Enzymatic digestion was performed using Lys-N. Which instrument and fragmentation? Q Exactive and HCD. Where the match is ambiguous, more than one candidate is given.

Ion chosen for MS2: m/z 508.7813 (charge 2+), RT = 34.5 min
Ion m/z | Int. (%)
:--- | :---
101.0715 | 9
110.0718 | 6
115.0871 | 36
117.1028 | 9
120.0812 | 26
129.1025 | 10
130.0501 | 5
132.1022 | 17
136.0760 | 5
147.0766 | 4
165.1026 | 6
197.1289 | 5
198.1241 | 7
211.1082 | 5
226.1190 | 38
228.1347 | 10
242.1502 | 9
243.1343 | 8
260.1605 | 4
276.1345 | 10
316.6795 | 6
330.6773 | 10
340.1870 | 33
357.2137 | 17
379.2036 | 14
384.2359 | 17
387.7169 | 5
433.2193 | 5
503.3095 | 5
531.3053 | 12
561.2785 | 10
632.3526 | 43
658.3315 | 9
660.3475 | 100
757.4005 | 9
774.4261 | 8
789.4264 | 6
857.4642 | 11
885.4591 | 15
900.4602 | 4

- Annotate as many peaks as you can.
  132.1022 is y1, 260.1605 is y2, 357.2137 is y3, 789.4264 is y6, 228.1347 is b2, 384.2359 is b3, 531.3053 is b4, 660.3475 is b5, 330.6773 is b5 2+, 757.4005 is b6, 379.2036 is b6 2+, 885.4591 is b7, 242.1502 is y2-H2O, 243.1343 is y2-NH3, 340.1870 is y3-NH3, 900.4602 is y7-NH3, 211.1082 is b2-NH3, 503.3095 is a4, 632.3526 is a5, 857.4642 is a7, 198.1241 is internal-PQ-CO, 226.1190 is internal-PQ, 433.2193 is internal-RFE, 561.2785 is internal-QRFE, 101.0715 is imm Q, 120.0812 is imm F

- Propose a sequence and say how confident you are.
  VQRFEPQL
Confidence in the match: 0.99

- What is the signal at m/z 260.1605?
  m/z 260.1605 is y2: the last 2 residues (QL), charge 1+.